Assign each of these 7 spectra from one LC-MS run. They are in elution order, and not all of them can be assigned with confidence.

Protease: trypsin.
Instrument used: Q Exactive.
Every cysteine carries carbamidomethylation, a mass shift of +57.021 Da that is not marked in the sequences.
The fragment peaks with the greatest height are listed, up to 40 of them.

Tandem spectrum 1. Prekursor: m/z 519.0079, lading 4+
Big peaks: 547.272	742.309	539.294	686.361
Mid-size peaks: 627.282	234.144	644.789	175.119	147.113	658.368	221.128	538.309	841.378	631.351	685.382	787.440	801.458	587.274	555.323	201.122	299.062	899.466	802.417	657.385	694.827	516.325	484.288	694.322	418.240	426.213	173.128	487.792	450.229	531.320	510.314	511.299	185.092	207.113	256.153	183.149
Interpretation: N[+0.9840]GRPIFVDSNRPGDPSESK [moderate]; or NGRPIFVDSNRPGDPSESK via the M+1 peak [very weak]
The extra dalton could be deamidation or an isotope peak.
Annotated peaks, assuming the first:
147.113: y(1)+
234.144: y(2)+
547.272: y(5)+
587.274: y(11)++
644.789: y(12)++
694.322: y(13)++
426.213: b(4)+
539.294: b(5)+
686.361: b(6)+
511.299: a(5)+
658.368: a(6)+
694.827: y(13)++ isotope

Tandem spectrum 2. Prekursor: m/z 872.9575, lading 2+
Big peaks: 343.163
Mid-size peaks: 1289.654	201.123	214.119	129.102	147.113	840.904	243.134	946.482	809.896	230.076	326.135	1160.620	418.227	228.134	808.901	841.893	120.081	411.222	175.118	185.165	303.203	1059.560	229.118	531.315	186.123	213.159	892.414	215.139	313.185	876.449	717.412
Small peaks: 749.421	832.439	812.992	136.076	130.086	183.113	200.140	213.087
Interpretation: no peptide assigned

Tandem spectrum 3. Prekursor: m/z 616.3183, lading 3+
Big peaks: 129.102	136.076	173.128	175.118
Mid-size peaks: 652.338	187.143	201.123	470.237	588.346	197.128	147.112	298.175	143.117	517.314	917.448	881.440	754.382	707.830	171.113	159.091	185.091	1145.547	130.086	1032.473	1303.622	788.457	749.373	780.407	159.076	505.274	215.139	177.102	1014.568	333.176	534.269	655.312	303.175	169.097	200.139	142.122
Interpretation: ITTVQSAIDYVNAHKDA via the M+1 peak [very strong]
Formula: C80H128N22O28; Matched intensity: 34%; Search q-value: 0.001
Annotated peaks:
333.176: y(3)+
470.237: y(4)+
655.312: y(6)+
754.382: y(7)+
917.448: y(8)+
1032.473: y(9)+
1145.547: y(10)+
1303.622: y(12)+
215.139: b(2)+
707.830: y(13)-NH3++
197.128: b(2)-H2O+
298.175: b(3)-H2O+
187.143: a(2)+
136.076: imm Y

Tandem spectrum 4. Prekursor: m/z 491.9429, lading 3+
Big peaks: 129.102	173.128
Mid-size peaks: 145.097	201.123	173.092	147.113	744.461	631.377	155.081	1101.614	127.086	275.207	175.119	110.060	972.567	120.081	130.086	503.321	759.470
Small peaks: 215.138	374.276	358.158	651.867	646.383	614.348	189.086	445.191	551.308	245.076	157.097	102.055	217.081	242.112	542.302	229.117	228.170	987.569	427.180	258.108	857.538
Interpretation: ATSLEDLLQEVKK [very strong]
Formula: C64H112N16O23; Matched intensity: 58%; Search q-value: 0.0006
Annotated peaks:
147.113: y(1)+
275.207: y(2)+
374.276: y(3)+
503.321: y(4)+
631.377: y(5)+
744.461: y(6)+
857.538: y(7)+
972.567: y(8)+
1101.614: y(9)+
551.308: y(9)++
173.092: b(2)+
129.102: y(1)-H2O+
130.086: y(1)-NH3+
614.348: y(5)-NH3+
542.302: y(9)-H2O++
155.081: b(2)-H2O+
242.112: b(3)-H2O+
145.097: a(2)+
358.158: LED internal
445.191: SLED internal
102.055: imm E

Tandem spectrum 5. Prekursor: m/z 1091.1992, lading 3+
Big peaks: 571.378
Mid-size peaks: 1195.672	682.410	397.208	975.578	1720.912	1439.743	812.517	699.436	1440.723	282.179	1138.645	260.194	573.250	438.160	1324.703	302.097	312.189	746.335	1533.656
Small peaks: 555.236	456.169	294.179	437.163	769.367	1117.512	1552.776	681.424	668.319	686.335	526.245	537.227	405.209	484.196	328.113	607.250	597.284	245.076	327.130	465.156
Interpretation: no peptide assigned

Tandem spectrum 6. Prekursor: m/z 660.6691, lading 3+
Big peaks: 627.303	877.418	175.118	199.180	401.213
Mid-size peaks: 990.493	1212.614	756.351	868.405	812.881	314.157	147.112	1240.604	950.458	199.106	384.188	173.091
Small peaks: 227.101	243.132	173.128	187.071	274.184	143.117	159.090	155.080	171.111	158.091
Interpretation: IIELAEALDSYIPEPER and a sodium ion in place of a proton (+21.982 Da), position not fixed by the fragments [strong]
Annotated peaks:
175.118: y(1)+
401.213: y(3)+
627.303: y(5)+
314.157: y(5)++
756.351: y(13)++
812.881: y(14)++
877.418: y(15)++
990.493: b(9)+
1240.604: b(11)+
158.091: y(1)-NH3+
384.188: y(3)-NH3+
868.405: y(15)-H2O++
199.180: a(2)+
1212.614: a(11)+
199.106: PE-CO internal
227.101: PE internal
243.132: IE internal

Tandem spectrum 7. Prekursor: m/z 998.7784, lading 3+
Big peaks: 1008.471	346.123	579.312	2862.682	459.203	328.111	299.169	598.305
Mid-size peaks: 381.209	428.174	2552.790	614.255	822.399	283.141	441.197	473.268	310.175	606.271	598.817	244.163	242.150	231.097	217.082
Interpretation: DTELFYVPSNEWEM[+15.9949]DIWNEPTAYK via the M+1 peak [moderate]; or DTELFYVPSNEW[+15.9949]EMDIWNEPTAYK via the M+1 peak [very weak]
Same sequence; the site is what is uncertain.
Annotated peaks, assuming the first:
310.175: y(2)+
381.209: y(3)+
579.312: y(5)+
822.399: y(7)+
1008.471: y(8)+
217.082: b(2)+
346.123: b(3)+
459.203: b(4)+
606.271: b(5)+
328.111: b(3)-H2O+
441.197: b(4)-H2O+
231.097: TE internal
428.174: PSNE internal
614.255: PSNEW internal